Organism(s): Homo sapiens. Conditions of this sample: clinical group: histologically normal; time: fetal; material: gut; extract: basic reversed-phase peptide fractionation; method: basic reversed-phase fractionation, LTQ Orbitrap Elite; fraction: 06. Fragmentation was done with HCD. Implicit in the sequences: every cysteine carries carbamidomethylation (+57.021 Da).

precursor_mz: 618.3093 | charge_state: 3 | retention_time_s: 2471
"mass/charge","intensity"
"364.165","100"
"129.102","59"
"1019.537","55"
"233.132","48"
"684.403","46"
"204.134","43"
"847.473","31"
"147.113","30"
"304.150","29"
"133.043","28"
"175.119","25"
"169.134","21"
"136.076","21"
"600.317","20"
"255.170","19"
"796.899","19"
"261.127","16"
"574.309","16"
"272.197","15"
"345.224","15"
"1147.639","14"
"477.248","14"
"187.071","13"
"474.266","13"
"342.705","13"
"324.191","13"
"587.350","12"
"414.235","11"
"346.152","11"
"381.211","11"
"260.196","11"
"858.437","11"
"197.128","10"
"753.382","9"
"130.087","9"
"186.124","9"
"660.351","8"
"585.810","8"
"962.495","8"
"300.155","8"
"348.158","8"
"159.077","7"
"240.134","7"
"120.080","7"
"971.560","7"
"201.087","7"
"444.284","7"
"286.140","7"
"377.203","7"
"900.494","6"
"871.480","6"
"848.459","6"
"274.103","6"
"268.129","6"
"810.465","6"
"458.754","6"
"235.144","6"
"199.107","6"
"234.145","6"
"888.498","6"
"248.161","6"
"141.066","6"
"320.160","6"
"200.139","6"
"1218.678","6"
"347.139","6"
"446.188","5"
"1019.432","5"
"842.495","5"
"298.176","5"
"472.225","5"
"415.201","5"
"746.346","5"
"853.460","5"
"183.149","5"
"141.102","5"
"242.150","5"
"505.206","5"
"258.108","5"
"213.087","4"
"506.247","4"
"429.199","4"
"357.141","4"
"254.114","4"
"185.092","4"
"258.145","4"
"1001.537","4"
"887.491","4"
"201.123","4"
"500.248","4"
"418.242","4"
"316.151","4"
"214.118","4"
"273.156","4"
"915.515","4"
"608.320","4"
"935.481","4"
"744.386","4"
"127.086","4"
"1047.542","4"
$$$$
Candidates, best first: {"M[Oxidation]LSGETAKGDYPLEAVR": "99%"}
Cleavages seen: 11 of 16
Protein: Pyruvate kinase PKM (PKM, P14618)
Residues: 360-376
Protein's organism: Homo sapiens
Observed mass: 1851.906 Da
Residues the ladder does not order: M1-L2, G4-E5, T6-A7, K8-G9, A15-V16
Fragment matches: 175.119 = y1, 345.224 = y3, 474.266 = y4, 587.350 = y5, 684.403 = y6, 342.705 = y6 2+, 847.473 = y7, 962.495 = y8, 574.309 = y10 2+, 660.351 = y12 2+, 753.382 = y14 2+, 796.899 = y15 2+, 261.127 = b2, 348.158 = b3, 197.128 = b2-CH4SO, 233.132 = a2, 320.160 = a3, 240.134 = internal LSG-H2O, 258.145 = internal LSG, 274.103 = internal SGE, 300.155 = internal EAV, 136.076 = imm(Y)